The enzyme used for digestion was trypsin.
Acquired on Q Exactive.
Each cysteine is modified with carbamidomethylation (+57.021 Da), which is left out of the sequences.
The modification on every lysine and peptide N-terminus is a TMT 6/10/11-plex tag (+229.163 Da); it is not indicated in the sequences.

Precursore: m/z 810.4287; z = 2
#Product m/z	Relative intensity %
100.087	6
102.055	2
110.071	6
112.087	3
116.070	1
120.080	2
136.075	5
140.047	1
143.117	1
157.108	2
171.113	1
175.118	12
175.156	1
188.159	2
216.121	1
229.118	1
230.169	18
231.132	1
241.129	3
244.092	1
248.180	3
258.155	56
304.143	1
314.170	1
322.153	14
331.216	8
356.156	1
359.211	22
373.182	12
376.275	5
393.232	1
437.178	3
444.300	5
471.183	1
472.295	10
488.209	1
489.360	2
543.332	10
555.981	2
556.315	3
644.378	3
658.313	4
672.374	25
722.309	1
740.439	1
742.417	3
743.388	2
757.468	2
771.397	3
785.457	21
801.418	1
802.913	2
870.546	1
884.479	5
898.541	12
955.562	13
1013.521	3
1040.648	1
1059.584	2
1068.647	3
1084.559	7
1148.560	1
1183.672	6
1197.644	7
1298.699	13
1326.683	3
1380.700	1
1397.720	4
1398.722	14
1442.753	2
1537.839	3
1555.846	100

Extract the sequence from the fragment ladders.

Given a precursor m/z of 810.4287 and a charge of 2+, the neutral mass equals 1618.843 Da.

y fragments, read from the C-terminus, starting with one water and one proton (19.018):
y1 175.118: +156.100 = R
y2 322.153: +147.035 = M(+15.99)
y3 437.178: +115.025 = D
y 722.309: +285.131 = perhaps E + R, or V + W (order unknown)
y 1148.560: +426.251 = a gap, left open
Whole peptide (MH+) minus the last y ion: 471.29 = perhaps E + L/I, after taking off the terminal +229.16 (order unknown)

With a proton (1.007) as the starting point, the b ladder from the N-terminus reads:
b1 359.211: +358.204 = E with the terminal +229.16
b2 472.295: +113.084 = L/I
b3 543.332: +71.037 = A
b4 672.374: +129.042 = E
b5 785.457: +113.083 = L/I
b6 898.541: +113.084 = L/I
b7 955.562: +57.021 = G
b8 1068.647: +113.085 = L/I
b9 1183.672: +115.025 = D
b10 1298.699: +115.027 = D
MH+ less water exceeds the last b ion by 303.14, corresponding to perhaps M(+15.99) + R (order unknown)

Match = EIAELLGIDDM(+15.99)R, mass (calc.) = 1618.844 Da. Telling L from I takes more than these masses.

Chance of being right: 99%
Ion assignments: y(1) 175.12, y(2) 322.15, y(3) 437.18, y(6) 722.31, y(10) 1148.56, b(1) 359.21, b(2) 472.30, b(3) 543.33, b(4) 672.37, b(5) 785.46, b(6) 898.54, b(7) 955.56, b(8) 1068.65, b(9) 1183.67, b(10) 1298.70, y(1)-18 157.11, y(2)-64 258.16, y(2)-18 304.14, y(3)-64 373.18, y(4)-64 488.21, y(6)-64 658.31, y(7)-64 771.40, y(8)-64 884.48, y(9)-64 1013.52, y(10)-64 1084.56, y(11)-64 1197.64, a(1) 331.22, a(2) 444.30, a(4) 644.38, a(5) 757.47, a(6) 870.55, a(8) 1040.65, prec-18^2+ 801.42, IAE internal 314.17, imm. E 102.06, imm. R-17 112.09, cleaved tag 230.17